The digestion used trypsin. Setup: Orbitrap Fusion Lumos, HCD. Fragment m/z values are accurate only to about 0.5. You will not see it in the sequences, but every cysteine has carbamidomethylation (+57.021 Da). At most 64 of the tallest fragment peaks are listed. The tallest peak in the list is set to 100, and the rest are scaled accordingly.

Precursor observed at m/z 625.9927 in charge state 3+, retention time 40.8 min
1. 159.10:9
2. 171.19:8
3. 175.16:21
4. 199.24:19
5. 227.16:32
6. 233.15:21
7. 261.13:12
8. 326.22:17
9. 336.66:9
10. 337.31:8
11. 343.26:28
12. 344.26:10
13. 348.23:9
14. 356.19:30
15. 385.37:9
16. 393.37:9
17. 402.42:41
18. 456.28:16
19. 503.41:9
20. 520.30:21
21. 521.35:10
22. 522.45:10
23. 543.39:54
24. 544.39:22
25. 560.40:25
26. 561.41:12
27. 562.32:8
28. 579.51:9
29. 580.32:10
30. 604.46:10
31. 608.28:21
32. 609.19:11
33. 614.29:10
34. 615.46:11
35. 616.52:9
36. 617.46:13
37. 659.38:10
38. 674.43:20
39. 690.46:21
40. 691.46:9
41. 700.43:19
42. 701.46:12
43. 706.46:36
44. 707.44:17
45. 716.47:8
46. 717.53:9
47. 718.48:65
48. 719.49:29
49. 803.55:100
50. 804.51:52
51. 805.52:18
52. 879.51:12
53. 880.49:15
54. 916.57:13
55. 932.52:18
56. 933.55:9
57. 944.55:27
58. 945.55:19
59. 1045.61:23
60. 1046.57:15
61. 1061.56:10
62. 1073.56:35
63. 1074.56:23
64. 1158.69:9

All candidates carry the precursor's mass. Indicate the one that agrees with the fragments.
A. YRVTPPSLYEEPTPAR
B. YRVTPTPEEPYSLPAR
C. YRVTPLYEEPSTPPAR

B: YRVTPTPEEPYSLPAR. Matching the b and y ions to the spectrum gives 6 for A, 17 for B and 6 for C.

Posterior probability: 99%
Identified fragments:
y1	175.16
y3-NH3	326.22
y3	343.26
y7^2	402.42
y4	456.28
b4	520.30
b4+i	521.35
y5	543.39
y5+i	544.39
b5	617.46
a6	690.46
b6-H2O	700.43
y6	706.46
y6+i	707.44
b6	718.48
b6+i	719.49
y7	803.55
y7+i	804.51
y8	932.52
y8+i	933.55
b8	944.55
b8+i	945.55
y9	1061.56
b9	1073.56
b9+i	1074.56
y10	1158.69